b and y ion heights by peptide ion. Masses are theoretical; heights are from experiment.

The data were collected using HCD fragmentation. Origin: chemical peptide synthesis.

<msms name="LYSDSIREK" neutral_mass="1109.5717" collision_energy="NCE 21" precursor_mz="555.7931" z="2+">
<mz>147.113 276.155 277.155 364.187 417.719 418.219 432.257 479.214 499.251 545.341 632.373 747.400 834.432 835.431 964.473 997.495</mz>
<I>6 2 39 7 36 11 5 10 29 4 19 11 100 36 8 7</I>
<ion>"y1" "y2" "b2" "b3" "y7^2+" "b7^2+" "y3" "b4" "y8^2+" "y4" "y5" "y6" "y7" "b7" "b8" "y8"</ion>
</msms>

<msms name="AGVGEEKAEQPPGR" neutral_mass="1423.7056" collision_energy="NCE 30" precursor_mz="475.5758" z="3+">
<mz>129.066 175.119 213.627 228.134 232.140 285.156 329.193 426.246 441.743 506.265 554.305 570.786 599.297 648.831 677.341 683.347 742.373 754.384 871.416 882.479 1011.522</mz>
<I>9 7 9 6 5 2 15 69 8 13 14 5 100 13 22 17 2 29 6 5 3</I>
<ion>"b2" "y1" "y4^2+" "b3" "y2" "b4" "y3" "y4" "y8^2+" "y9^2+" "y5" "y10^2+" "y11^2+" "y12^2+" "y13^2+" "y6" "b8" "y7" "b9" "y8" "y9"</ion>
</msms>

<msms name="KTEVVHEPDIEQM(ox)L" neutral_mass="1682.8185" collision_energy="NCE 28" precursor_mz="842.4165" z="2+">
<mz>132.102 230.150 279.137 359.193 407.196 458.261 536.238 557.329 574.801 639.322 649.323 694.388 703.352 776.869 823.431 861.402 920.484 990.445 1035.510 1127.504 1148.595 1226.572 1277.637 1325.641 1405.696 1454.683</mz>
<I>2 4 64 5 28 14 7 27 8 26 6 43 76 72 100 56 2 8 21 15 31 6 36 2 16 1</I>
<ion>"y1" "b2" "y2" "b3" "y3" "b4" "y4" "b5" "b10^2+" "b11^2+" "y5" "b6" "b12^2+" "b13^2+" "b7" "y7" "b8" "y8" "b9" "y9" "b10" "y10" "b11" "y11" "b12" "y12"</ion>
</msms>